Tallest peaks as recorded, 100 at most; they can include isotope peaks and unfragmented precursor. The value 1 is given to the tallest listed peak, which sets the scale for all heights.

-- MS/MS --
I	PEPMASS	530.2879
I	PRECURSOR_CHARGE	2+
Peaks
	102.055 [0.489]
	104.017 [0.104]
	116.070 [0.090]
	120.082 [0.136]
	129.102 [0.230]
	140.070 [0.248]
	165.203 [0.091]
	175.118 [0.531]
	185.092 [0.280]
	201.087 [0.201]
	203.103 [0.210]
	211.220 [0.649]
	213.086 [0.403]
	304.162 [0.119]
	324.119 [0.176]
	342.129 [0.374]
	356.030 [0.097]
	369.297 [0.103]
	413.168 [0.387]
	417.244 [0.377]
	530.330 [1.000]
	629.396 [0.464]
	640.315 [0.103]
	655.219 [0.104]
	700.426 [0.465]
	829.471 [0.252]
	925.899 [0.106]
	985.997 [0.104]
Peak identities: 102.055: a1, 175.118: y1, 201.087: int EA, 203.103: a2, 213.086: b2-H2O, 304.162: y2, 342.129: b3-H2O, 413.168: b4-H2O, 417.244: y3, 629.396: y5, 700.426: y6, 829.471: y7
Call: ETEAVILER
Reliability: near certain, 99%
Formula: C45H78N12O17; Precursor error: +0.4 ppm; Explained intensity: 54%; Bonds covered: 6 of 8; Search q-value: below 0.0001; Protein's organism: Bacillus subtilis

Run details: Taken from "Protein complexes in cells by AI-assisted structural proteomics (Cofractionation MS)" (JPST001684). The sample originates from Bacillus subtilis subsp. subtilis str. 168. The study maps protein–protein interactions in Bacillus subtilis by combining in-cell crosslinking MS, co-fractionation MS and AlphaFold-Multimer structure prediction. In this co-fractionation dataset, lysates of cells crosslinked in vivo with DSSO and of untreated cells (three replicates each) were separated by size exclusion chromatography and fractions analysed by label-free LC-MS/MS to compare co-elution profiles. Recorded for this sample: strain: 168. The digest was prepared with trypsin. Spectra were acquired on Q Exactive.